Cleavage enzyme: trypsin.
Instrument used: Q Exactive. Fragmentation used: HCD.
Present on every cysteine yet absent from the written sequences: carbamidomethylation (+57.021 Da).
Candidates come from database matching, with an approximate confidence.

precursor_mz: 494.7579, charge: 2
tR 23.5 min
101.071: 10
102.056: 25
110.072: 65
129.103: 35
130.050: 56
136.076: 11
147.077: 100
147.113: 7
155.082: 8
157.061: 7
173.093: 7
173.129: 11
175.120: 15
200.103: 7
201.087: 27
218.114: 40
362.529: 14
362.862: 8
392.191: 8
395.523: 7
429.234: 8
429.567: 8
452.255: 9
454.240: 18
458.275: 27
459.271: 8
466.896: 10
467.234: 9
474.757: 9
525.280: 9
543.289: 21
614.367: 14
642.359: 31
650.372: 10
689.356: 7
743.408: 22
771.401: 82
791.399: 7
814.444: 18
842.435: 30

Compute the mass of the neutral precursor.
In daltons, 987.501, from (m/z − 1.00728) × 2.

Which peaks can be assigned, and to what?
{"immonium Q": 101.071, "immonium E": 102.056, "y1-NH3": 130.050, "y1": 147.077, "y2-H2O": 200.103, "y2-NH3": 201.087, "y2": 218.114, "b5-H2O": 525.280, "b5": 543.289, "a6": 614.367, "b6": 642.359, "a7": 743.408, "b7": 771.401, "a8": 814.444, "b8": 842.435}

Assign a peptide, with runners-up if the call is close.
1. RVEASVEAQ (99%)

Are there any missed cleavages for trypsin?
Total missed: 1 (after R1).

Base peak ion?
m/z 147.077 corresponds to y1, i.e. the last residue (Q), charge 1+.